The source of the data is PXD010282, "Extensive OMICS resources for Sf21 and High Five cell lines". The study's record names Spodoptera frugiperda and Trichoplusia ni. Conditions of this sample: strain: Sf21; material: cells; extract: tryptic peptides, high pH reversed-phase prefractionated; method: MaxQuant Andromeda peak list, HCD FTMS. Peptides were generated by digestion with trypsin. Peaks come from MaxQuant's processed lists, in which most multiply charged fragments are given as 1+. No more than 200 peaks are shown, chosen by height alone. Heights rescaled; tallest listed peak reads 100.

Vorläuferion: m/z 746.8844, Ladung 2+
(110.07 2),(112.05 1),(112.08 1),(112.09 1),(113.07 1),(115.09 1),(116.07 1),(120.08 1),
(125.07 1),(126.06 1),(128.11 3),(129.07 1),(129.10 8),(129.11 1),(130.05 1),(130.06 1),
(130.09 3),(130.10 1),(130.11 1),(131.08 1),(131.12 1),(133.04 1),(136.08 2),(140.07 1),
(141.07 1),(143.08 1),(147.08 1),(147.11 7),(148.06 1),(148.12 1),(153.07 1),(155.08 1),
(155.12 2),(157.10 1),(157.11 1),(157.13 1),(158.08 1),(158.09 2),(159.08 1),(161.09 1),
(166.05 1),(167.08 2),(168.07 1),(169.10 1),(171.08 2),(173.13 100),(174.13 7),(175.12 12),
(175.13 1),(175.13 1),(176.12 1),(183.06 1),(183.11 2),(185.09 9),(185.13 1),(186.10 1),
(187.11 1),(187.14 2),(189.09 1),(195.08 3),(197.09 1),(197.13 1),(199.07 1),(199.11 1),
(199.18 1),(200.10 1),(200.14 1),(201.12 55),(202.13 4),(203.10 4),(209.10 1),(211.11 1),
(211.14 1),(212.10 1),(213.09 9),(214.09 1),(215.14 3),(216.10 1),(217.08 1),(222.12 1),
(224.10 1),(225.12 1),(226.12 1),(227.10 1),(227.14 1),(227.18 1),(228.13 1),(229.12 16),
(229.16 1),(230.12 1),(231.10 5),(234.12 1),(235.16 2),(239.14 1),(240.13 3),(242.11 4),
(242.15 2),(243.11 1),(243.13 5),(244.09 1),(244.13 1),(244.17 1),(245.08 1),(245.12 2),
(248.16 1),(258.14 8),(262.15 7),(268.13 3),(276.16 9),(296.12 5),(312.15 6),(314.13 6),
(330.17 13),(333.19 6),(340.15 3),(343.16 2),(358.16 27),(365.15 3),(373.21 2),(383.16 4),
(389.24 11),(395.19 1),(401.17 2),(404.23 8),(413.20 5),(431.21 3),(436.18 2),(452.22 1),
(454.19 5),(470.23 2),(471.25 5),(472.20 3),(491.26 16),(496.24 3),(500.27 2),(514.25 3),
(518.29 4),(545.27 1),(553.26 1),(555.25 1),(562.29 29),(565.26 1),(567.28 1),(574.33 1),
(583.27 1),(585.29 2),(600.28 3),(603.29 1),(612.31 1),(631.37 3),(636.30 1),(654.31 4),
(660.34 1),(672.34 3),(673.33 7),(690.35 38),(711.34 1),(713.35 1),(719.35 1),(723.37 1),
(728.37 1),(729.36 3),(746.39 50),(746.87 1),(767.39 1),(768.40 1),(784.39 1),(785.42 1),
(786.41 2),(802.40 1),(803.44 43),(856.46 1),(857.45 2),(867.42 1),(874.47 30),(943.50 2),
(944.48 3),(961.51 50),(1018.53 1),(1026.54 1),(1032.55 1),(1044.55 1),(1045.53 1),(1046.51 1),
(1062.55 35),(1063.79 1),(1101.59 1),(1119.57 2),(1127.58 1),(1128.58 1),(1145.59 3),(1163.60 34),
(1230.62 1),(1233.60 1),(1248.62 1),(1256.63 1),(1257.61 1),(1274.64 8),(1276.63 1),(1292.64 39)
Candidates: {"TVETTSALQASAASR": "99%"}
Chemical formula: C60H105N19O25
Calculated mass: 1491.7529 Da
Error: +0.9 ppm
Explained intensity: 69%
Bond coverage: 13 of 14
Observed mass: 1491.754 Da
Order not fixed by the main ion series: T1-V2
Assignments: 112.09: immonium R-NH3, 115.09: internal-AA-CO, 129.11: immonium R, 131.08: internal-SA-CO, 141.07: internal-SA-H2O, 143.08: internal-AA, 157.11: y1-H2O, 157.13: internal-AL-CO, 158.09: y1-NH3, 159.08: internal-SA, 161.09: internal-TS-CO, 171.08: internal-TS-H2O, 173.13: a2, 174.13: a2 13C, 175.12: y1, 175.13: a2 13C2, 176.12: y1 13C, 183.11: b2-H2O, 185.09: internal-TT-H2O, 185.13: internal-AL, 186.10: internal-TT-H2O 13C, 189.09: internal-TS, 200.10: internal-QA, 201.12: b2, 202.13: b2 13C, 203.10: internal-TT, 211.11: internal-VE-H2O, 213.09: internal-ET-H2O, 214.09: internal-ET-H2O 13C, 229.12: internal-VE, 231.10: internal-ET, 242.15: internal-LQ, 245.12: y2-NH3, 262.15: y2, 312.15: b3-H2O, 330.17: b3, 333.19: y3, 404.23: y4, 413.20: b4-H2O, 431.21: b4, 491.26: y5, 514.25: b5-H2O, 545.27: y6-NH3, 562.29: y6, 672.34: y7-H2O, 673.33: y7-NH3, 690.35: y7, 786.41: y8-NH3, 803.44: y8, 856.46: y9-H2O, 857.45: y9-NH3, 874.47: y9, 943.50: y10-H2O, 944.48: y10-NH3, 961.51: y10, 1044.55: y11-H2O, 1045.53: y11-NH3, 1062.55: y11, 1145.59: y12-H2O, 1163.60: y12, 1274.64: y13-H2O, 1292.64: y13